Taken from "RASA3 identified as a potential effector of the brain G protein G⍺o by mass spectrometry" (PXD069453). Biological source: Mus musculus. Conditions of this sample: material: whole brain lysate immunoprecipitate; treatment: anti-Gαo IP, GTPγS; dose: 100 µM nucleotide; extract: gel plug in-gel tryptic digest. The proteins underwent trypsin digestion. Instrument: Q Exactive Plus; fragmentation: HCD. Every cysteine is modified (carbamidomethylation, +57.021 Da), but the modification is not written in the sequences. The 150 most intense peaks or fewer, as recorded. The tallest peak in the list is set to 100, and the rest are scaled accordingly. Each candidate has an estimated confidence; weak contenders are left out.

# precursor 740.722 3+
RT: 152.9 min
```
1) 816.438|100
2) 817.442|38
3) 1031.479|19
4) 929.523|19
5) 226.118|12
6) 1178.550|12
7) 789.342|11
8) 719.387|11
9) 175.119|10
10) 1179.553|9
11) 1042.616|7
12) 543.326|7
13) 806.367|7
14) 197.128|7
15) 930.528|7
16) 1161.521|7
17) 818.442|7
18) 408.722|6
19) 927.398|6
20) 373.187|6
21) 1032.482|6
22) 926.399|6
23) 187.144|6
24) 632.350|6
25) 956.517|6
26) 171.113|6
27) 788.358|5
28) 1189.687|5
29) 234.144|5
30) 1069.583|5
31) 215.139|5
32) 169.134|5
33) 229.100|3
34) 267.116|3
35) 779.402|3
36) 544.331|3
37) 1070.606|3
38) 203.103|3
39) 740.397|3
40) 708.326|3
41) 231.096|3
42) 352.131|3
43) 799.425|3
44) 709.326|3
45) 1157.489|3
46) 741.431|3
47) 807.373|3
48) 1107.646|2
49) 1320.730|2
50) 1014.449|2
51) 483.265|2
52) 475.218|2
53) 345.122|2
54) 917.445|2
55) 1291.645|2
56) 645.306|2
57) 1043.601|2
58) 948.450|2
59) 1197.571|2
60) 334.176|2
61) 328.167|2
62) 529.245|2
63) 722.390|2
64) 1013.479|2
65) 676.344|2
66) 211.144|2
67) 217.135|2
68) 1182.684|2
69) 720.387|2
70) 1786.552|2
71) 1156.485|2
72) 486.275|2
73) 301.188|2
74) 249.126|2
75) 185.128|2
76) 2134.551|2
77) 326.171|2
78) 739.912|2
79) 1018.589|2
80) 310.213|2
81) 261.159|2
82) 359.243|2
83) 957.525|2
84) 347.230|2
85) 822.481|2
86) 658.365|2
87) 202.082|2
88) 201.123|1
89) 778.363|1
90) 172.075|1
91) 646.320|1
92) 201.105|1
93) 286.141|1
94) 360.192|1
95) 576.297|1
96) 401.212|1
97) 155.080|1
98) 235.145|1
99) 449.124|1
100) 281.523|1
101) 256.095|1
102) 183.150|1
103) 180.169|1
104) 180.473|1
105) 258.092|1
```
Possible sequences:
#1 LGYAGNTEPQFIIPSCIAIR, secure, 99%
Modified residues: only the fixed ones
Elemental formula: C100H158N26O29S
Backbone bonds with an ion: 11 of 19
Order not shown by the fragments: L1-G2, A4-E8, P9-Q10, C16-I17, A18-I19
Peak annotations: b2 171.113, y1 175.119, internal-IP-CO 183.150, internal-IA 185.128, internal-TE-CO 203.103, internal-IP 211.144, internal-PQ 226.118, internal-TE 231.096, internal-FI 261.159, b3 334.176, internal-PSC 345.122, y3 359.243, y6++ 360.192, internal-PQF 373.187, y7++ 408.722, internal-PSCIA 529.245, y5 632.350, y6 719.387, y6 M+1 720.387, b8-H2O 788.358, b8-NH3 789.342, b8 806.367, b8 M+1 807.373, y7 816.438, y7 M+1 817.442, y7 M+2 818.442, y8 929.523, y8 M+1 930.528, b10-H2O 1013.479, b10-NH3 1014.449, b10 1031.479, b10 M+1 1032.482, y9 1042.616, b11-NH3 1161.521, b11 1178.550, b11 M+1 1179.553, y10 1189.687, b12 1291.645